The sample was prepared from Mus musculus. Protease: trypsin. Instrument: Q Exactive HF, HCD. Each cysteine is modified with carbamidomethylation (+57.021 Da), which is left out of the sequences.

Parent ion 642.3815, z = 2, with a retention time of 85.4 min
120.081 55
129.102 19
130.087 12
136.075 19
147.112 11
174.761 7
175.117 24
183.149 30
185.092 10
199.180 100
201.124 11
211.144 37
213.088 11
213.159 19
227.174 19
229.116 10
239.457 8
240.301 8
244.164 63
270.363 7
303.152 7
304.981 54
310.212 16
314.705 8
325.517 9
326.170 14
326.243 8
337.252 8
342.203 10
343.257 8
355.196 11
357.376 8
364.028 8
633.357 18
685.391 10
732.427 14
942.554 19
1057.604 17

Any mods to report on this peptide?
No, none.

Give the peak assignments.
147.112 = y1 +K, 244.164 = y2 +P, 633.357 = y5 +LFE, 732.427 = y6 +V, 942.554 = y8 +PL, 227.174 = b2 +LL, 342.203 = b3 +D, 129.102 = y1-H2O, 130.087 = y1-NH3, 355.196 = y3-H2O, 199.180 = a2, 183.149 = int. PL-CO, 185.092 = int. DP-CO, 201.124 = int. LD-CO, 211.144 = int. PL, 213.088 = int. DP, 213.159 = int. LV, 229.116 = int. LD, 310.212 = int. PLV, 326.170 = int. LDP, 326.243 = int. LVL, 120.081 = Imm-F

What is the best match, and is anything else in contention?
1. LLDPLVLFEPK 99%

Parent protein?
BLOC-2 complex member HPS5 (Hps5, P59438), residues 622 to 632; number of other genes with the same peptide: 1.